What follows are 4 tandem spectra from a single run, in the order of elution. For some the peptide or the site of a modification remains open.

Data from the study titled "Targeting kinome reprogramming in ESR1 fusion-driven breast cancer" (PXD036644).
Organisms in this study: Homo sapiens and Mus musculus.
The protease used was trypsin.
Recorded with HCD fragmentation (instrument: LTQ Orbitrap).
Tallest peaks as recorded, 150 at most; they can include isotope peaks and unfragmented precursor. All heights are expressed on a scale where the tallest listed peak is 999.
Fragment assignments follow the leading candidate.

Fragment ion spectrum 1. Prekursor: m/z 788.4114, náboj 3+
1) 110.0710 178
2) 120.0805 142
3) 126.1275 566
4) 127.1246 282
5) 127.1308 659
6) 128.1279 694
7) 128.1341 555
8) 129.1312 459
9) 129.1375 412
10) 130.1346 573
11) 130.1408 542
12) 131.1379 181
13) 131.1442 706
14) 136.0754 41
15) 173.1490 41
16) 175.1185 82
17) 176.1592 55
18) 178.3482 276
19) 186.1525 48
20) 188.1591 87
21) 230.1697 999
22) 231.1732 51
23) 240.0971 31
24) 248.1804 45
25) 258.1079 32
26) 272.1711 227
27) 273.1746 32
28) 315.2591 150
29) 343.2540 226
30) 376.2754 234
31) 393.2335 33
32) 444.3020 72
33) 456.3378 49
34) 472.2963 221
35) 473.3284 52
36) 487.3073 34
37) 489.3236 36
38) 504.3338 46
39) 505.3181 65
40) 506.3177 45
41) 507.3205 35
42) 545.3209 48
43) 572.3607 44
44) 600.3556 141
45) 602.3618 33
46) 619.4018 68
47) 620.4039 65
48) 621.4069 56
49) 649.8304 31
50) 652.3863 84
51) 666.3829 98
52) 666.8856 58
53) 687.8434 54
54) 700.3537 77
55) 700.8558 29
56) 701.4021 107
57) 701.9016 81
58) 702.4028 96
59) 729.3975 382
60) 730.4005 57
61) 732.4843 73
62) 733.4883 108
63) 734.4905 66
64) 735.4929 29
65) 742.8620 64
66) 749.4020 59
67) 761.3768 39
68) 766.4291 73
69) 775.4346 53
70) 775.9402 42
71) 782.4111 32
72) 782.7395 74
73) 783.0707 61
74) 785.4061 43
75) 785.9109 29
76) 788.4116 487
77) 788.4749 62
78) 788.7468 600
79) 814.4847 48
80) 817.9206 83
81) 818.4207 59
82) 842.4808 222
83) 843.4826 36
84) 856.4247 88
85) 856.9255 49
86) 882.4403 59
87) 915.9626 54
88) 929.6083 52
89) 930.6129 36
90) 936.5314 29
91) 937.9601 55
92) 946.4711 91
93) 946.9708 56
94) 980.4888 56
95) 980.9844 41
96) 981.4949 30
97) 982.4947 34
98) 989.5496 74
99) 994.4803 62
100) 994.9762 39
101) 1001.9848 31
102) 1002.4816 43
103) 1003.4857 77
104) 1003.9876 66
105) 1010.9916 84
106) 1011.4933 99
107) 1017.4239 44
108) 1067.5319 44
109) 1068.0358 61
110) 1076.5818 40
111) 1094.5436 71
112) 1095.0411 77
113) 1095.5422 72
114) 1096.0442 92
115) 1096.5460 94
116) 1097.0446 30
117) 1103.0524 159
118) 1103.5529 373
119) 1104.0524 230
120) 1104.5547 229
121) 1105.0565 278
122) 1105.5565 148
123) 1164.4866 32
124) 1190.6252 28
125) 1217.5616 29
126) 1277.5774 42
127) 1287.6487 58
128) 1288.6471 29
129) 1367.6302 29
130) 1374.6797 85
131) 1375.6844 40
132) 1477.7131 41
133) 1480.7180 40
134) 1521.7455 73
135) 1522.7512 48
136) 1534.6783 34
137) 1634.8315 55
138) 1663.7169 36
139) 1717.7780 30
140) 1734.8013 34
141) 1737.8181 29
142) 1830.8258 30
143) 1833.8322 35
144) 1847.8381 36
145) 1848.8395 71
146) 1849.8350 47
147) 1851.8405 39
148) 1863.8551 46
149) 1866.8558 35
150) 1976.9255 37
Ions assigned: nothing assigned
Matches: no peptide assigned

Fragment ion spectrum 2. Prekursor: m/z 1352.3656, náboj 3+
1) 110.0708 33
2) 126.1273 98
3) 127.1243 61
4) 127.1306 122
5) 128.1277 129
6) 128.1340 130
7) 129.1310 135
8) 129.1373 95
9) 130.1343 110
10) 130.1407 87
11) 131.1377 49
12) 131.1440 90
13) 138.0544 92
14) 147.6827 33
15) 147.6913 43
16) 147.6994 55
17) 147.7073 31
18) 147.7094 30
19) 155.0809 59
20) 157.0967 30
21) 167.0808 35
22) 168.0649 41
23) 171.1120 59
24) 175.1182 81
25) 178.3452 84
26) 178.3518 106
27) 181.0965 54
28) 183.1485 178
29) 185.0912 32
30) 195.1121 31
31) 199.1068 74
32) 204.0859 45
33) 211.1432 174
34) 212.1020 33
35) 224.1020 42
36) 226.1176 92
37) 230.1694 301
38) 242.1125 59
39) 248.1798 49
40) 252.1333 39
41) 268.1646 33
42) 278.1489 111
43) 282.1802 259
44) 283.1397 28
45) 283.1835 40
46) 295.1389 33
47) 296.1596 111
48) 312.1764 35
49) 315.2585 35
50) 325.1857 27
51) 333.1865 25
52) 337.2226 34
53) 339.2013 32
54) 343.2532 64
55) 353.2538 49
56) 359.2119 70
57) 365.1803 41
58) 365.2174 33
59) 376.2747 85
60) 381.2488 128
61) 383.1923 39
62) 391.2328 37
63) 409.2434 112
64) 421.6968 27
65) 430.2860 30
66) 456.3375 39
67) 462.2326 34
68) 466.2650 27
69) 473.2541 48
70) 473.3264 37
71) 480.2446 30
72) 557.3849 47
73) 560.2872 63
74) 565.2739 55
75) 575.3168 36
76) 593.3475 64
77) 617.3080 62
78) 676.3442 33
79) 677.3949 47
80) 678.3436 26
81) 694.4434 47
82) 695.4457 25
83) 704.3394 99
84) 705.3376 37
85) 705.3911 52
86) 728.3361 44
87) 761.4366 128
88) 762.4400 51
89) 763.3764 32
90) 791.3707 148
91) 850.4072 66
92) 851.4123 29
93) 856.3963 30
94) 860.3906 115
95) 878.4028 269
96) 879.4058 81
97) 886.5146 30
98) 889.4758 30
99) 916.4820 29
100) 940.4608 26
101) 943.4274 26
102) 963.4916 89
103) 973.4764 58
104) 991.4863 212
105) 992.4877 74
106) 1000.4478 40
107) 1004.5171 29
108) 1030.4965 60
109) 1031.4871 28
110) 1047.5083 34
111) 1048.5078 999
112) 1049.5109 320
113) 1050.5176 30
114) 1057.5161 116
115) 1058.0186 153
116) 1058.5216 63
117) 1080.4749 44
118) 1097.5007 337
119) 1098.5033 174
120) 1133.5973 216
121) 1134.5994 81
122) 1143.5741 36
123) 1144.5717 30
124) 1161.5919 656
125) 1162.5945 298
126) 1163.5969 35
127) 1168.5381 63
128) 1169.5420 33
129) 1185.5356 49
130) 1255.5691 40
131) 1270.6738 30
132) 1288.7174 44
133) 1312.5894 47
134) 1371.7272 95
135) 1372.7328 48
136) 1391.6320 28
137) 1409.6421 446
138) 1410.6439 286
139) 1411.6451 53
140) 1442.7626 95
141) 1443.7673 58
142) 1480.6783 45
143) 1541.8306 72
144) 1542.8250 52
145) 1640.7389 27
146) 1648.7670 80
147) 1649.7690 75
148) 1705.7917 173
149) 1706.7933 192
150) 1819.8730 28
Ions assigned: y1 +R (175.1182); y5 (565.2739); y5++ (283.1397); y6 +Y (728.3361); y7 +Q (856.3963); y8 +S (943.4274); y9 +G (1000.4478); y10 +P (1097.5007); y11 +A (1168.5381); y12 +S (1255.5691); y13 +G (1312.5894); y14 +P (1409.6421); y15 +A (1480.6783); y17 +PA (1648.7670); y18 +G (1705.7917); y22++ (1057.5161); b1 +[TMT6plex]-E (359.2119); b2 +N (473.2541); b3 +S (560.2872); b4 +G (617.3080); b5 +S (704.3394); b6 +S (791.3707); b7 +S (878.4028); b8 +I (991.4863); b9 +G (1048.5078); b10 +I (1161.5919); b12 +PI (1371.7272); b13 +A (1442.7626); b14 +V (1541.8306); y10-NH3 (1080.4749); y14-H2O (1391.6320); b7-H2O (860.3906); b8-H2O (973.4764); b9-H2O (1030.4965); b9-NH3 (1031.4871); b10-H2O (1143.5741); a5 (676.3442); a6 (763.3764); a7 (850.4072); a8 (963.4916); a10 (1133.5973); internal GP (155.0809); internal PS-CO (157.0967); internal PS-H2O (167.0808); internal IG (171.1120); internal TP-H2O (181.0965); internal IP-CO (183.1485); internal PS (185.0912); internal PP (195.1121); internal TP (199.1068); internal IP (211.1432); internal PGS-H2O (224.1020); internal GPA (226.1176); internal PGS (242.1125); internal GIP (268.1646); internal PPT-H2O (278.1489); internal PIA (282.1802); internal PPT (296.1596); internal IGPA (339.2013); internal IGIP (381.2488); internal TPSP (383.1923); internal PPTI (409.2434); internal PPTIG (466.2650); internal PSPPT (480.2446); intact tag (230.1694); reporter ion (126.1273); reporter ion (127.1243); reporter ion (127.1306); reporter ion (128.1277); reporter ion (128.1340); reporter ion (129.1310); reporter ion (129.1373); reporter ion (130.1343); reporter ion (130.1407); reporter ion (131.1377); reporter ion (131.1440); internal PIA 13C (283.1835); b5 13C (705.3376); a7 13C (851.4123); b7 13C (879.4058); b8 13C (992.4877); b9 13C (1049.5109); b9 13C2 (1050.5176); y22++ 13C (1058.0186); y22++ 13C2 (1058.5216); y10 13C (1098.5033); a10 13C (1134.5994); b10-H2O 13C (1144.5717); b10 13C (1162.5945); b10 13C2 (1163.5969); y11 13C (1169.5420); b12 13C (1372.7328); y14 13C (1410.6439); y14 13C2 (1411.6451); b13 13C (1443.7673); b14 13C (1542.8250); y17 13C (1649.7690); y18 13C (1706.7933)
Matches: {"[TMT6plex]-ENSGSSSIGIPIAVP[Oxidation]TPSPPTIGPAAPGSAPGSQYGTMTR at M+2": "40%", "[TMT6plex]-ENSGSSSIGIPIAVPTP[Oxidation]SPPTIGPAAPGSAPGSQYGTMTR at M+2": "40%"}

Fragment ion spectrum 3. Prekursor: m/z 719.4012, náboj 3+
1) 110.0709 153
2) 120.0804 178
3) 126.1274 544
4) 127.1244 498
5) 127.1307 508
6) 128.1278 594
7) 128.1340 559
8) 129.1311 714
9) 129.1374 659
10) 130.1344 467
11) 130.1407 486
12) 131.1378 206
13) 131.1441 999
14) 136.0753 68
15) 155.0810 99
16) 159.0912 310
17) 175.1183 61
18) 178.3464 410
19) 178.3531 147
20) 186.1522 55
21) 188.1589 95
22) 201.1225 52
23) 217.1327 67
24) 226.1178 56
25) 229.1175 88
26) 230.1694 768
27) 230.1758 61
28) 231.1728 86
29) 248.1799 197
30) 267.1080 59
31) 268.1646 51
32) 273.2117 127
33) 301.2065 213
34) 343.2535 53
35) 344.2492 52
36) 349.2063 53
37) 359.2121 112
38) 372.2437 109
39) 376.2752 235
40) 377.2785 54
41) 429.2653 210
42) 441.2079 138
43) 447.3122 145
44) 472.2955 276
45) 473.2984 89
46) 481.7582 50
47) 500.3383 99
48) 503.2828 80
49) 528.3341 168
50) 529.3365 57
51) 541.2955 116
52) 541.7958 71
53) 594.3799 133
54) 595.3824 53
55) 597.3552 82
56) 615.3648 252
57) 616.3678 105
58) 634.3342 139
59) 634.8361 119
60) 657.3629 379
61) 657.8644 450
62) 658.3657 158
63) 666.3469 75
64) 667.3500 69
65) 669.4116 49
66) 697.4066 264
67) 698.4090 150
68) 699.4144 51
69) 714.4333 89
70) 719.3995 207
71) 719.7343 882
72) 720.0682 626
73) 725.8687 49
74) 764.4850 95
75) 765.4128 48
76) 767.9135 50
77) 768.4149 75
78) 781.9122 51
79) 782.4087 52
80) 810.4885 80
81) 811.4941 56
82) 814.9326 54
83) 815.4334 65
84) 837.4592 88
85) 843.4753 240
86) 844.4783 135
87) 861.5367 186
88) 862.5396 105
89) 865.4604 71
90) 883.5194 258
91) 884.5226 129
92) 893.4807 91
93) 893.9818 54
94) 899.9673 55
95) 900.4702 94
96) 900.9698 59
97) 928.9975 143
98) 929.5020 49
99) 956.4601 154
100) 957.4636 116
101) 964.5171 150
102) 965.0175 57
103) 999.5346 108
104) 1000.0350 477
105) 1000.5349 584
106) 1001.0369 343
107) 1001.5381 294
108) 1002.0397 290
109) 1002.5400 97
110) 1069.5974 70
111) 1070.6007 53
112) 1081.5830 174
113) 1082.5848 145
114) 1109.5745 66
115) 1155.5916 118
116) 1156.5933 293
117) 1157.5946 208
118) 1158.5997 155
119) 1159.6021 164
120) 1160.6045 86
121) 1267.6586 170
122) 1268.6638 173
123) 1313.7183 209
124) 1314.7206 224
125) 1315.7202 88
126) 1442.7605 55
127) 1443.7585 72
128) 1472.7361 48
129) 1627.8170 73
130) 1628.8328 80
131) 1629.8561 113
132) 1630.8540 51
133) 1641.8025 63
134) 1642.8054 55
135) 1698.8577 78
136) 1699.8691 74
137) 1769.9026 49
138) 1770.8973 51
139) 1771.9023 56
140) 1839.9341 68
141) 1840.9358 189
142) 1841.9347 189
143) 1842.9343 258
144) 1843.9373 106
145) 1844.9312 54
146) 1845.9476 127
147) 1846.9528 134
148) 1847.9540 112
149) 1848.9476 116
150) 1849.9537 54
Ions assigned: nothing assigned
Matches: none found

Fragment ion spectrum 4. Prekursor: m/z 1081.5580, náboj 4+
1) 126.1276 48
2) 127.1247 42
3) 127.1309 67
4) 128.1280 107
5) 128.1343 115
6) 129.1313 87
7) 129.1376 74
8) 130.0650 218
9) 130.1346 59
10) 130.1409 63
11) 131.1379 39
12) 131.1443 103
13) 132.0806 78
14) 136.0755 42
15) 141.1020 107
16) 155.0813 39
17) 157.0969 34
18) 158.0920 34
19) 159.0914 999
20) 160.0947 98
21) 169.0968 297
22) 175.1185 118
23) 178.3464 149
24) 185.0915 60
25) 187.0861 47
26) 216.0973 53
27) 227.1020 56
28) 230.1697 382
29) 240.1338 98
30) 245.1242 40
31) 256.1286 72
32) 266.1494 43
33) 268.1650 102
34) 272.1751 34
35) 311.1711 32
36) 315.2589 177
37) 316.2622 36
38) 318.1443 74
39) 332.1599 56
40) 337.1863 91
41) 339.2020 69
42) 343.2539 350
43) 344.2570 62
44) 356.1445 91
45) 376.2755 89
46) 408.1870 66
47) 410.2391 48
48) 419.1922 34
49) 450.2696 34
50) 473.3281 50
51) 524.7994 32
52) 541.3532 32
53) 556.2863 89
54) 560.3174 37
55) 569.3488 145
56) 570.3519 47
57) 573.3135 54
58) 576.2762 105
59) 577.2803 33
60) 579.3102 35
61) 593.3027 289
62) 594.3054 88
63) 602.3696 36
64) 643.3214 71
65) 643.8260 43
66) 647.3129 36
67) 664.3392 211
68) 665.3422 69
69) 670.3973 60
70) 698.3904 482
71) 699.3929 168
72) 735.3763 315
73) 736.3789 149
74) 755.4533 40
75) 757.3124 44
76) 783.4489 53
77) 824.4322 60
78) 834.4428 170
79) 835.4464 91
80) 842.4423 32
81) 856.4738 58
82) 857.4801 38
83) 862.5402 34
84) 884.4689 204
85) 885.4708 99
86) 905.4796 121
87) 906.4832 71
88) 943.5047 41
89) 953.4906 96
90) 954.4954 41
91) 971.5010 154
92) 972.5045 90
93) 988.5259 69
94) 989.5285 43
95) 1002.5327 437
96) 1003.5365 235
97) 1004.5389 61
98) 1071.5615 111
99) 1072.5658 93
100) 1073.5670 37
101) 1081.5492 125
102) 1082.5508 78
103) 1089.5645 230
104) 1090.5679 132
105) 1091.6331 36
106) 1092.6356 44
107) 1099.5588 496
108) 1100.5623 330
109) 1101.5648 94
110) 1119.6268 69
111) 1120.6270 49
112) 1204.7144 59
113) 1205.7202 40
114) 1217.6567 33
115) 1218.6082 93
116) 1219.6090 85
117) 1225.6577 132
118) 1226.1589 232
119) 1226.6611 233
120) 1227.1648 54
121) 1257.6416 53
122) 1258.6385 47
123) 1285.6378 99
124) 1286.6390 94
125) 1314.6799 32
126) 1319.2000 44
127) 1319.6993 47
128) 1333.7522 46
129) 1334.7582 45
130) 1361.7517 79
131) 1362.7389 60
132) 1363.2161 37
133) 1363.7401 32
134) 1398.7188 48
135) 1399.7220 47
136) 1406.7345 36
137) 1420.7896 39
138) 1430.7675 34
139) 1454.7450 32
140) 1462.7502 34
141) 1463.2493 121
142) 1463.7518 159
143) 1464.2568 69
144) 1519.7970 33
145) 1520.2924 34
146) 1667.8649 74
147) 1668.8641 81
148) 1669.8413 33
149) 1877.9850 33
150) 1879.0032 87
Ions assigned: y1 +R (175.1185); y5 (593.3027); y6 +A (664.3392); y7 +A (735.3763); y8 +V (834.4428); y9 +A (905.4796); y10 +P (1002.5327); y11 +S (1089.5645); y12 +E (1218.6082); y17 (1667.8649); y24++ (1225.6577); y29++ (1462.7502); b1 +[TMT6plex]-L (343.2539); b3 +PE (569.3488); b4 +E (698.3904); b5 +W (884.4689); b6 +S (971.5010); b7 +Q (1099.5588); b8 +W (1285.6378); b9 +L (1398.7188); y1-NH3 (158.0920); y2-NH3 (245.1242); y3-NH3 (408.1870); y5-NH3 (576.2762); y6-NH3 (647.3129); y11-H2O (1071.5615); b6-H2O (953.4906); a1 (315.2589); a3 (541.3532); a4 (670.3973); a5 (856.4738); a6 (943.5047); a8 (1257.6416); internal PA-CO (141.1020); internal PG (155.0813); internal SP-CO (157.0969); internal PA (169.0968); internal SP (185.0915); internal SQ (216.0973); internal PE (227.1020); internal PAA (240.1338); internal SPA (256.1286); internal PPA (266.1494); internal PAV (268.1650); internal AAPA (311.1711); internal PGY (318.1443); internal PAY (332.1599); internal PPAA (337.1863); internal PAVA (339.2020); internal PEE (356.1445); internal PAVAA (410.2391); internal PAYS (419.1922); internal PPAAI (450.2696); internal PGYVR (573.3135); internal PPAAIE (579.3102); internal PEEWSQ (757.3124); immonium Y (136.0755); immonium W (159.0914); intact tag (230.1697); reporter ion (126.1276); reporter ion (127.1247); reporter ion (127.1309); reporter ion (128.1280); reporter ion (128.1343); reporter ion (129.1313); reporter ion (129.1376); reporter ion (130.1346); reporter ion (130.1409); reporter ion (131.1379); reporter ion (131.1443); immonium W 13C (160.0947); a1 13C (316.2622); b1 13C (344.2570); b3 13C (570.3519); y5-NH3 13C (577.2803); y5 13C (594.3054); y6 13C (665.3422); b4 13C (699.3929); y7 13C (736.3789); y8 13C (835.4464); a5 13C (857.4801); b5 13C (885.4708); y9 13C (906.4832); b6-H2O 13C (954.4954); b6 13C (972.5045); y10 13C (1003.5365); y10 13C2 (1004.5389); y11-H2O 13C (1072.5658); y11-H2O 13C2 (1073.5670); y11 13C (1090.5679); b7 13C (1100.5623); b7 13C2 (1101.5648); y12 13C (1219.6090); y24++ 13C (1226.1589); y24++ 13C2 (1226.6611); y24++ 13C3 (1227.1648); a8 13C (1258.6385); b8 13C (1286.6390); b9 13C (1399.7220); y29++ 13C (1463.2493); y29++ 13C2 (1463.7518); y29++ 13C3 (1464.2568); y17 13C (1668.8641)
Matches: {"[TMT6plex]-LPEEWSQWLGGSSWPGYVRPLPPAAIESPAVAAPAYSR at M+1": "85%"}
Modifications: a TMT 6/10/11-plex tag on the N-terminus | Bond coverage: 19 of 37 | Protein's organism: Homo sapiens | Order taken from the database: P2-E3, G10-W14, P15-L21, P22-I26, P34-S37